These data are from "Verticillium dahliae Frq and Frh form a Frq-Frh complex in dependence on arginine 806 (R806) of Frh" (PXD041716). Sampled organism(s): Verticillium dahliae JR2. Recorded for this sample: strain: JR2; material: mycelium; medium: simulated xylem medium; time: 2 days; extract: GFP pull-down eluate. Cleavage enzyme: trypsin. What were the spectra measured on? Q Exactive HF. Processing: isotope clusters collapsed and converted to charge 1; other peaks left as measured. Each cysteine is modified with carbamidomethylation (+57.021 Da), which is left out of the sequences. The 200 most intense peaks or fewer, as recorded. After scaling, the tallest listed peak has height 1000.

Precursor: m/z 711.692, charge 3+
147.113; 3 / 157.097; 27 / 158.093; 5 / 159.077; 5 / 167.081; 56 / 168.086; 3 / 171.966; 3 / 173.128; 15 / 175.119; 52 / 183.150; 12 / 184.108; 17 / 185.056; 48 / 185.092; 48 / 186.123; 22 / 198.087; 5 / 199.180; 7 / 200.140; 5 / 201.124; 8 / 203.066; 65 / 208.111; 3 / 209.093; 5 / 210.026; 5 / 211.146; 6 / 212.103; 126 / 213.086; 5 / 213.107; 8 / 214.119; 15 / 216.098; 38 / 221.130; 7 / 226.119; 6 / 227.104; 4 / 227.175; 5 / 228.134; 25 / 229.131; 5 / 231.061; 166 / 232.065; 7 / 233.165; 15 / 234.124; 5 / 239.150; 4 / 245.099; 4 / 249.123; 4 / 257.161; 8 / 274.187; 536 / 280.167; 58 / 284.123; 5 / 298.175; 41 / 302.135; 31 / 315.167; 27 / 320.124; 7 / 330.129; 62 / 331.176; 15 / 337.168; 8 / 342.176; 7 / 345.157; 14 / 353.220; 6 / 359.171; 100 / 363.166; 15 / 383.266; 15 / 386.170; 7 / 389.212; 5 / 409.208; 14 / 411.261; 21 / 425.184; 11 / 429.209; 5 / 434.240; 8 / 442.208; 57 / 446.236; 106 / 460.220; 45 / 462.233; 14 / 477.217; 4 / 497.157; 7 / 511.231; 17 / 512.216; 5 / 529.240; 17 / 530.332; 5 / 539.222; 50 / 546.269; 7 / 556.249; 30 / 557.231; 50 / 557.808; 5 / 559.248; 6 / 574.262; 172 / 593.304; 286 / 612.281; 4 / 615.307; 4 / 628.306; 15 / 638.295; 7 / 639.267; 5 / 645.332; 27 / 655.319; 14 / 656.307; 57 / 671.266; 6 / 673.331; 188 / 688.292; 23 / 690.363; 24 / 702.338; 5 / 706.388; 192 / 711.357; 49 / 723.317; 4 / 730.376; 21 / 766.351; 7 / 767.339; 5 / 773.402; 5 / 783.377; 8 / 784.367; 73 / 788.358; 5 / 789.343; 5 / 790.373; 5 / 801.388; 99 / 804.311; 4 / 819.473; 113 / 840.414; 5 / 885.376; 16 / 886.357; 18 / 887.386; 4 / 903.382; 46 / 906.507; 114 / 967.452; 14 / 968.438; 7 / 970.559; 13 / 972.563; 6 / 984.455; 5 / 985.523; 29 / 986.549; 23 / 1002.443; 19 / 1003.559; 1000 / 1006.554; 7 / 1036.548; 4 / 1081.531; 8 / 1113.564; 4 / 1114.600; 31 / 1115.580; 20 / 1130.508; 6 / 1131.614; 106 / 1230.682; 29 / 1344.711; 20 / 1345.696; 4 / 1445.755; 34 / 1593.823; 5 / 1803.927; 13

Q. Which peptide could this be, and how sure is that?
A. DDVPNFTNVQPSLLFGDVR (very high)

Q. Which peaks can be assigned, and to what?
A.
- 157.097: PS-CO internal
- 158.093: y1-NH3
- 167.081: PS-H2O internal
- 168.086: PS-H2O internal iso1
- 173.128: SL-CO internal
- 175.119: y1
- 184.108: PN-CO internal
- 185.092: PS internal
- 186.123: NV-CO internal
- 198.087: TN-H2O internal
- 199.180: LL-CO internal
- 200.140: VQ-CO internal
- 201.124: SL internal
- 203.066: a2
- 212.103: PN internal
- 213.107: PN internal iso1
- 214.119: NV internal
- 216.098: TN internal
- 221.130: FT-CO internal
- 226.119: QP internal
- 227.175: LL internal
- 228.134: VQ internal
- 231.061: b2
- 232.065: b2 iso1
- 249.123: FT internal
- 257.161: y2-NH3
- 274.187: y2
- 280.167: PSL-H2O internal
- 298.175: PSL internal
- 302.135: a3
- 315.167: TNV internal
- 320.124: FGD internal
- 330.129: b3
- 342.176: NVQ internal
- 345.157: NFT-H2O internal
- 359.171: PNF internal
- 363.166: NFT internal
- 389.212: y3
- 411.261: PSLL internal
- 429.209: y4-NH3
- 446.236: y4
- 460.220: PNFT internal
- 462.233: FTNV internal
- 574.262: PNFTN internal
- 593.304: y5
- 671.266: b6-NH3
- 673.331: PNFTNV internal
- 688.292: b6
- 706.388: y6
- 789.343: b7
- 819.473: y7
- 885.376: b8-H2O
- 886.357: b8-NH3
- 903.382: b8
- 906.507: y8
- 1002.443: b9
- 1003.559: y9
- 1114.600: y10-NH3
- 1130.508: b10
- 1131.614: y10
- 1230.682: y11
- 1803.927: y16

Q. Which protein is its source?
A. Xylanolytic transcriptional activator regulatory domain-containing protein (VDGE_07846, A0A444RML5), residues 925 to 943; the same sequence is also encoded elsewhere (other genes: 1).

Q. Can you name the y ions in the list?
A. y1, y2, y3, y4, y5, y6, y7, y8, y9, y10, y11 and y16.